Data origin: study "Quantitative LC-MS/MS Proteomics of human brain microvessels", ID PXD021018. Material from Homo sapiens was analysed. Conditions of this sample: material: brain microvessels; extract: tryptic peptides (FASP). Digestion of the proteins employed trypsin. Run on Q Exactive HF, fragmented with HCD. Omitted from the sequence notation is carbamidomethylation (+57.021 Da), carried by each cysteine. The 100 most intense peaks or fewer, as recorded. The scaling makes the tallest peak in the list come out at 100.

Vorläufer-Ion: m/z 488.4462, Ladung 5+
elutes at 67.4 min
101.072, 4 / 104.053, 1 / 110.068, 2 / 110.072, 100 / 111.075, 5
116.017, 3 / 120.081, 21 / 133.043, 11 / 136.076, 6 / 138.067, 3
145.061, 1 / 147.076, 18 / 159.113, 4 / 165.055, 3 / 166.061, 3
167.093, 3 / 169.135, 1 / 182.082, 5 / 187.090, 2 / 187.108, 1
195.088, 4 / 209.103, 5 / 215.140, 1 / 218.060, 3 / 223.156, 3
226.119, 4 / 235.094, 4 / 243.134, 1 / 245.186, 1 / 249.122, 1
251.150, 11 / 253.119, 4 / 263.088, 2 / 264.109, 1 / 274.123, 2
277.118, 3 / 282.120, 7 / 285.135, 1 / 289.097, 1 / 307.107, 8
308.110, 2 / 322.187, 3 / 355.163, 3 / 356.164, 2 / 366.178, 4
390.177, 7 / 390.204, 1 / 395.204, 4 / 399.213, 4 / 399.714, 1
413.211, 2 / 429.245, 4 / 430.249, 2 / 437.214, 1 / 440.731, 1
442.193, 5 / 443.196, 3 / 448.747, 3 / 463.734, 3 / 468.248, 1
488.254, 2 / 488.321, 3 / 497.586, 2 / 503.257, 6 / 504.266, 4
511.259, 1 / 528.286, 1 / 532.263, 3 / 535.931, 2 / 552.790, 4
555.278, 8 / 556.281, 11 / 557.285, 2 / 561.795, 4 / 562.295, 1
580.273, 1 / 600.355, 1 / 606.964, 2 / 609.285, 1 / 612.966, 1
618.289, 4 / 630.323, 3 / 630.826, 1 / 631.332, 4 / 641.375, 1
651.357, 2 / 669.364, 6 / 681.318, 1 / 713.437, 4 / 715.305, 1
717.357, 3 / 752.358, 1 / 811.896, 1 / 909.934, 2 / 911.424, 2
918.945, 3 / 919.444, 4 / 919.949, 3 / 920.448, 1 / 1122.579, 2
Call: VSGHLHVGHTPVHFTDVDLHAY, probability 0.90
Modified residues: none
Elemental formula: C111H160N32O31
Precursor mass error: +0.8 ppm
Explained intensity: 54%
Cleavages seen: 10 of 21
Protein match: Nidogen-2 (NID2, Q14112)
Specificity: one end was not made by the enzyme
Residues the ladder does not order: V1-S2, G3-H6, V7-P11, H13-D16
Matched peaks: H immonium = 110.072; H immonium+i = 111.075; F immonium = 120.081; Y immonium = 136.076; int SG = 145.061; a_2 = 159.113; int GH-CO = 167.093; y_1 = 182.082; b_2 = 187.108; int GH = 195.088; int HA = 209.103; int HL-CO = 223.156; b_3-H2O = 226.119; int FT = 249.122; int HL = 251.150; y_2 = 253.119; int SGH-H2O = 264.109; int SGH = 282.120; int HF = 285.135; int LHA = 322.187; int DLH = 366.178; y_3 = 390.177; int SGHL = 395.204; int DLHA = 437.214; y_4 = 503.257; b_11-H2O^2 = 552.790; b_11^2 = 561.795; b_11^2+i = 562.295; y_10^2 = 609.285; y_5 = 618.289; b_6 = 631.332; y_6 = 717.357; b_11 = 1122.579